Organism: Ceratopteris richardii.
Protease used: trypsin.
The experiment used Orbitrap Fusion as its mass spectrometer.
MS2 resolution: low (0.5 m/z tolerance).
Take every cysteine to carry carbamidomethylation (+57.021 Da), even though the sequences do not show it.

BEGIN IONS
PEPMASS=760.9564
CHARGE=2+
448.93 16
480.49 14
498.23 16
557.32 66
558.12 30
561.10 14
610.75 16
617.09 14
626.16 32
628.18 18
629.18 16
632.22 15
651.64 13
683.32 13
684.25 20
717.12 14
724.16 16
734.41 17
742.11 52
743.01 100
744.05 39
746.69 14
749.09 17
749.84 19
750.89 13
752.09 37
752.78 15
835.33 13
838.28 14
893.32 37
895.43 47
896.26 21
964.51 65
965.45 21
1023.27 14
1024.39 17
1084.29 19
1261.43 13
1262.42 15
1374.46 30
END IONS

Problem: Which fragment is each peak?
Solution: b5 = 498.23; y5 = 557.32; b6 = 626.16; y6 = 628.18; b7 = 683.32; precursor-H2O^2+ = 752.09; y8 = 838.28; b9 = 893.32; y9 = 895.43; y9 iso1 = 896.26; b10 = 964.51; b10 iso1 = 965.45; y10 = 1023.27; b13 = 1261.43

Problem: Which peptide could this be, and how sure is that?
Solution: {"SLLALQGPLAPTVLQ": "99%"}

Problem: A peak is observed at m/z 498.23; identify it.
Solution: The ion observed at m/z 498.23 is b5. It represents the first 5 residues (SLLAL), charge 1+.

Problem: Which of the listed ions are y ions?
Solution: y5, y6, y8, y9 and y10.

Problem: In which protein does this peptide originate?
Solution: Aminomethyltransferase (KP509_22G062500, A0A8T2S6V1), residues 191 to 205.